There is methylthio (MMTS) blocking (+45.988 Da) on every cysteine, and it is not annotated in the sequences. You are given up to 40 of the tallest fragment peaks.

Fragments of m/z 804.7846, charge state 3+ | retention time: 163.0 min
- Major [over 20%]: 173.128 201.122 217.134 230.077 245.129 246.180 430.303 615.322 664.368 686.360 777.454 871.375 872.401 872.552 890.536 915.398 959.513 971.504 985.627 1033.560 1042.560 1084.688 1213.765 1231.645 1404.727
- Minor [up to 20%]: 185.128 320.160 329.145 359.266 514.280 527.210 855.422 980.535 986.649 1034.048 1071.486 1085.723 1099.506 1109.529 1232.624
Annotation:
y2: 246.180
y3: 359.266
y4: 430.303
y8: 872.552
y9: 985.627
y10: 1084.688
y19(2+): 1042.560
b2: 201.122
b8: 855.422
b10: 1071.486
y19-H2O(2+): 1033.560
y19-NH3(2+): 1034.048
a2: 173.128
int(PNDAE): 527.210
Best candidate: SLKPNDAESEKEVIDTILALVK
Confidence: 0.90
Chemical formula: C106H182N26O37; Share of listed intensity explained: 41%; Backbone bonds with an ion: 10 of 21; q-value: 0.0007; Peptide ends: one end was not made by the enzyme

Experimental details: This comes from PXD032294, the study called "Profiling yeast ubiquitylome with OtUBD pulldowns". Derived from Saccharomyces cerevisiae. Experimental condition: material: whole cell lysate, affinity pulldown eluate; medium: YPD; time: mid-exponential phase. The protein sample was treated with trypsin for digestion. Run on Q Exactive.